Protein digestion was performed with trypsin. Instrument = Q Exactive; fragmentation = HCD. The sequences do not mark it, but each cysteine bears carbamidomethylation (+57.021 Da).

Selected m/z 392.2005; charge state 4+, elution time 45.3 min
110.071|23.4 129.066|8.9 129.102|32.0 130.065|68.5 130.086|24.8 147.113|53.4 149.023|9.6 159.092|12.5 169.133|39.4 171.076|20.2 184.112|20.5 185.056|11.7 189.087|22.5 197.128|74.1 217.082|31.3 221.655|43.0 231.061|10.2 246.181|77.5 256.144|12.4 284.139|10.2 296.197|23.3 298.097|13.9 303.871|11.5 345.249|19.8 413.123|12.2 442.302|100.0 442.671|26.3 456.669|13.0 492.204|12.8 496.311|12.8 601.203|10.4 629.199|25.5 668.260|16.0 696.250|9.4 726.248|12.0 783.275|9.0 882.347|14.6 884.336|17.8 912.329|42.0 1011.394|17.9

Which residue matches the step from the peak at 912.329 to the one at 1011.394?
With a residue mass of 99.068, valine (V) matches the gap of 99.065.

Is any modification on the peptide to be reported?
Modifications to report: none.

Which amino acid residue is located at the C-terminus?
K, lysine.

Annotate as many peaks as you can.
imm(H) at 110.071, y1-H2O at 129.102, y1-NH3 at 130.086, y1 at 147.113, imm(W) at 159.092, int(PV-CO) at 169.133, a2 at 189.087, int(PV) at 197.128, b2 at 217.082, y4++ at 221.655, int(DD) at 231.061, y2 at 246.181, int(PW-CO) at 256.144, int(PW) at 284.139, int(PVV) at 296.197, int(CH) at 298.097, y3 at 345.249, int(DCH) at 413.123, y4 at 442.302, b7++ at 456.669, a5 at 601.203, b5 at 629.199, b6 at 726.248, a7 at 884.336, b7 at 912.329, b8 at 1011.394

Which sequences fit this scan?
1. TDDCHPWVLPVVK, probability 99%

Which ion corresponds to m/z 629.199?
The peak at m/z 629.199 comes from b5, that is, the first 5 residues (TDDCH), charge 1+.

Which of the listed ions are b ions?
b2, b5, b6, b7 and b8.

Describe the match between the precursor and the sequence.
The computed m/z is 392.2000; the error is therefore +1.3 ppm.

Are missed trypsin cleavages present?
None present.